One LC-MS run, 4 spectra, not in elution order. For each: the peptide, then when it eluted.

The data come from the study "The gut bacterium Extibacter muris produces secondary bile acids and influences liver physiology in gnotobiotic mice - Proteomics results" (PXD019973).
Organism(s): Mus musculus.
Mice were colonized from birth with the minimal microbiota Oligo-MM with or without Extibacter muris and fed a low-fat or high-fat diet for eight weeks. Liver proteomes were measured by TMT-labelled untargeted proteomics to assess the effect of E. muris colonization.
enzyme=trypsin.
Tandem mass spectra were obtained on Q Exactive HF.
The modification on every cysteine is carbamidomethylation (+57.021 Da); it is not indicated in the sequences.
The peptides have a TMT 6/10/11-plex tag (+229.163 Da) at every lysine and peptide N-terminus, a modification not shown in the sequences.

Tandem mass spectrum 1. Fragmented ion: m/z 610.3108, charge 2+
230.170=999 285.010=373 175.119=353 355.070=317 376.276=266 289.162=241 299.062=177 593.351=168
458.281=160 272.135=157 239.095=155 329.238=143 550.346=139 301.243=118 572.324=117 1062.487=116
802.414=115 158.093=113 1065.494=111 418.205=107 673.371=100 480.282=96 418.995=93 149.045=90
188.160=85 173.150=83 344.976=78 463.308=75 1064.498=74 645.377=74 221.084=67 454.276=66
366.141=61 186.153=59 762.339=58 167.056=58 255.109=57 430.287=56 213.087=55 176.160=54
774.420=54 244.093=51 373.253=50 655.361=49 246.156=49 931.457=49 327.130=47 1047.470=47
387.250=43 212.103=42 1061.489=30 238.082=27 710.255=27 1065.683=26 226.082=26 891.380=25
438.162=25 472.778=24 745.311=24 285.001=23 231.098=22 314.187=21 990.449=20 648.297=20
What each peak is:
m/z 158.093: y1-NH3
m/z 175.119: y1
m/z 230.170: cleaved tag
m/z 272.135: y2-NH3
m/z 289.162: y2
m/z 301.243: a1
m/z 329.238: b1
m/z 418.205: y3
m/z 430.287: a2
m/z 458.281: b2
m/z 572.324: b3
m/z 645.377: a4
m/z 648.297: y5
m/z 655.361: b4-H2O
m/z 673.371: b4
m/z 745.311: y6-NH3
m/z 762.339: y6
m/z 774.420: a5
m/z 802.414: b5
m/z 891.380: y7
m/z 931.457: b6
Proposed sequence: VENTEENR
Conf.: 99%
Also possible: none
RT (min): 22.7

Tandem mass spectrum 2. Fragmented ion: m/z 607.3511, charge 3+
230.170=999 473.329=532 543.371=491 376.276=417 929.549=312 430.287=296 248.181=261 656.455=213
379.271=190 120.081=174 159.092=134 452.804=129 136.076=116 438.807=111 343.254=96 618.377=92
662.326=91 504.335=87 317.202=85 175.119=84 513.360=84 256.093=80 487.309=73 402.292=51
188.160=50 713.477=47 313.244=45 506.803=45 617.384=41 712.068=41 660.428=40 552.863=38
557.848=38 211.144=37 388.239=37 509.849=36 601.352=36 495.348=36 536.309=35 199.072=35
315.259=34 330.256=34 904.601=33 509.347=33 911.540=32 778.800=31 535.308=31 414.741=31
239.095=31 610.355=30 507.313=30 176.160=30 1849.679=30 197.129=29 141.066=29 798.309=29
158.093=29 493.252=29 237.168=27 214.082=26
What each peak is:
m/z 230.170: cleaved tag
m/z 317.202: b1
m/z 376.276: y1
m/z 402.292: a2
m/z 430.287: b2
m/z 487.309: y2-NH3
m/z 504.335: y2
m/z 543.371: b3
m/z 601.352: prec-H2O^3+
m/z 618.377: y3
m/z 656.455: b4
m/z 713.477: b5
m/z 911.540: b7-H2O
m/z 929.549: b7
Proposed sequence: SLLLGTDMAANQK
Conf.: 99%
Also possible: none
RT (min): 76.1

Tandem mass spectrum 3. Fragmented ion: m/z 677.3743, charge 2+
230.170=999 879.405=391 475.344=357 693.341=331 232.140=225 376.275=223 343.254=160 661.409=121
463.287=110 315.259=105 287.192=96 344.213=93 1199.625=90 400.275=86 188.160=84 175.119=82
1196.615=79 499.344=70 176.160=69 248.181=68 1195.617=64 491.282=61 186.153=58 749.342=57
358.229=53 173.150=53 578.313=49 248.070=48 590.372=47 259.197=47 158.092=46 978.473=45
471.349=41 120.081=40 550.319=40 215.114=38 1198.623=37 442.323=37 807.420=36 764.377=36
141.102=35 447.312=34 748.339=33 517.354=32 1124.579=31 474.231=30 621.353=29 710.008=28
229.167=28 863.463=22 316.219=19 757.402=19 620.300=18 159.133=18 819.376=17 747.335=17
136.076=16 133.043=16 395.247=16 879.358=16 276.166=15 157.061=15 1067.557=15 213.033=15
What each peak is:
m/z 120.081: imm. F
m/z 230.170: cleaved tag
m/z 259.197: a1
m/z 287.192: b1
m/z 316.219: a2
m/z 344.213: b2
m/z 376.275: y1
m/z 463.287: a3
m/z 475.344: y2
m/z 491.282: b3
m/z 550.319: a4
m/z 578.313: b4
m/z 590.372: y3
m/z 661.409: y4
m/z 693.341: b5
m/z 764.377: b6
m/z 863.463: y6
m/z 879.405: b7
m/z 978.473: b8
m/z 1067.557: y8
Proposed sequence: GGFSDADVK
Conf.: 99%
Also possible: none
RT (min): 52.4

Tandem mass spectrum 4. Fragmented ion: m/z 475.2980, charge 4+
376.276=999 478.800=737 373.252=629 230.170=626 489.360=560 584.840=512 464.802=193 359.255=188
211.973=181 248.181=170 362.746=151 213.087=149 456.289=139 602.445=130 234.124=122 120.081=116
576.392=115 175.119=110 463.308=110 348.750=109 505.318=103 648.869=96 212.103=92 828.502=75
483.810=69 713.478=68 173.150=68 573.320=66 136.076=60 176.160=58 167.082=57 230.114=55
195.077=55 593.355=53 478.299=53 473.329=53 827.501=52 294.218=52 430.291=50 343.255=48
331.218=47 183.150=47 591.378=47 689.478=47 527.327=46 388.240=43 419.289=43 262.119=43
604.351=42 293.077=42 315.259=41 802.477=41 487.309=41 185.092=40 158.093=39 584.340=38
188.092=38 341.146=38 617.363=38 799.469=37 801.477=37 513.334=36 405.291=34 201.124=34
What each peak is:
m/z 185.092: internal PD-CO
m/z 212.103: internal PN
m/z 213.087: internal PD
m/z 230.170: cleaved tag
m/z 331.218: b1
m/z 341.146: internal PDQ
m/z 373.252: b3^2+
m/z 376.276: y1
m/z 388.240: b2
m/z 478.800: b5^2+
m/z 489.360: y2
m/z 527.327: b6^2+
m/z 584.840: b7^2+
m/z 602.445: y3
m/z 648.869: b8^2+
m/z 713.478: y4-NH3
m/z 828.502: y5-NH3
Proposed sequence: TGKPNPDQLLK
Conf.: 99%
Also possible: none
RT (min): 59.3